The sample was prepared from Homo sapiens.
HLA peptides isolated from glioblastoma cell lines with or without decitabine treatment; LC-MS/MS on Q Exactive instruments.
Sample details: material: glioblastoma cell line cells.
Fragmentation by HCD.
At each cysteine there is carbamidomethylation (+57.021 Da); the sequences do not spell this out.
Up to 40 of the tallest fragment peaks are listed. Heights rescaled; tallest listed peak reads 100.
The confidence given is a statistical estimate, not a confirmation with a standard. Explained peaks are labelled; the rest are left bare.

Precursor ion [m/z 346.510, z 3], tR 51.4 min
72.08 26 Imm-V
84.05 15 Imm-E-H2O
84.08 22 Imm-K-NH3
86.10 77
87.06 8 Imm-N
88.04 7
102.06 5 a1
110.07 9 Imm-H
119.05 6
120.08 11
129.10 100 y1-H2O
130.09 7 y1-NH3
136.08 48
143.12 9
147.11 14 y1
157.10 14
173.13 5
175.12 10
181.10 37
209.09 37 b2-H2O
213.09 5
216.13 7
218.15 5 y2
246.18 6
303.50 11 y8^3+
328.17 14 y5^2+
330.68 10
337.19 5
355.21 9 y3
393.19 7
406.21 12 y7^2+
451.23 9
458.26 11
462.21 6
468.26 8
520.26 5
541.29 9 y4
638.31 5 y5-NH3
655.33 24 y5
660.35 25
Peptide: EPGVNWHAK
ID confidence: secure, 99%
PTMs: none; Calculated monoisotopic mass: 1036.5090 Da; Bonds covered: 7 of 8; Protein match: Opioid growth factor receptor (OGFR, Q9NZT2); Residues: 139-147; Order taken from the database: G3-V4